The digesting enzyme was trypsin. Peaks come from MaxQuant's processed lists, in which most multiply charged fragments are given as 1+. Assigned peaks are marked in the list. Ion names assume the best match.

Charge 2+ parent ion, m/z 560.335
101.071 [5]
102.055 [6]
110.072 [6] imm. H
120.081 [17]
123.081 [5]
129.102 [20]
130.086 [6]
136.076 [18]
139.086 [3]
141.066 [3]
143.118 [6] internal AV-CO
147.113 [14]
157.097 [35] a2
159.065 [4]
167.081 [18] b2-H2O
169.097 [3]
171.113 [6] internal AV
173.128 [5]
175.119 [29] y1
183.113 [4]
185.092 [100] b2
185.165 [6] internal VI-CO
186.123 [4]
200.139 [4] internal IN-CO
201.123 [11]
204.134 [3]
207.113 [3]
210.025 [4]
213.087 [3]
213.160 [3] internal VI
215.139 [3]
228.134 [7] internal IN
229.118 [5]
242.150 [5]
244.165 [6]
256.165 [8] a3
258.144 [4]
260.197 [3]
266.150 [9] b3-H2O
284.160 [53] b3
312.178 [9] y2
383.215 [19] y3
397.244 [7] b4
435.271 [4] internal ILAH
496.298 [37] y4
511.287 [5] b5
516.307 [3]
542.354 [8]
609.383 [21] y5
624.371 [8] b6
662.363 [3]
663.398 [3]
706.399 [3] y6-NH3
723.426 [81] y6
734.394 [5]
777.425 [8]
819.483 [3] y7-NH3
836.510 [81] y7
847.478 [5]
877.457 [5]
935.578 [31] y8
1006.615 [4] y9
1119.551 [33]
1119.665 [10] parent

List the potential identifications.
(+42.01)-AAVINILAHR [0.85]

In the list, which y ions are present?
y1, y2, y3, y4, y5, y6, y7, y8 and y9.